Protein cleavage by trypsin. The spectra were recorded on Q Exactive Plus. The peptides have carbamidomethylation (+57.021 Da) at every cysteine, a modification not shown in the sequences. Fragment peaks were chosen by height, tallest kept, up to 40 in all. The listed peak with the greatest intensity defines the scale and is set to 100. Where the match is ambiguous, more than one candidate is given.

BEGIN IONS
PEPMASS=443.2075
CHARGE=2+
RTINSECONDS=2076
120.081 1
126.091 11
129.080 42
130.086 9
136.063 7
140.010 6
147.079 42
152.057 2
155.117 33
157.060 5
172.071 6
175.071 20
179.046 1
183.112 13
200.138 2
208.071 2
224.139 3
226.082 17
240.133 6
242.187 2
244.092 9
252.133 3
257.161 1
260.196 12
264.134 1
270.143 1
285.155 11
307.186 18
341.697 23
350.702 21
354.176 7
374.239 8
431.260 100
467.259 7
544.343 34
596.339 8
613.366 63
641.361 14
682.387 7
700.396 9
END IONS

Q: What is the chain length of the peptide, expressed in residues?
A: Residue count: 8.

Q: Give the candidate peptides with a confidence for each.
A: SSS[Phospho]LGNLK (99%)

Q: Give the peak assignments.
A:
ion	m/z
y1-NH3	130.086
b2-H2O	157.060
GN internal	172.071
b2	175.071
y2-H2O	242.187
b3-H3PO4	244.092
y2	260.196
LGN internal	285.155
y6-H3PO4++	307.186
y7-H3PO4++	350.702
y3	374.239
y4	431.260
y5	544.343
y6-H3PO4	613.366
y7-H3PO4	700.396

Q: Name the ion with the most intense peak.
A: m/z 431.260, ion y4, the last 4 residues (GNLK), charge 1+.

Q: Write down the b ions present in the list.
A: b2.

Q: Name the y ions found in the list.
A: y2, y3, y4 and y5.

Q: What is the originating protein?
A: Liprin-beta-1 (PPFIBP1, Q86W92), residues 464 to 471.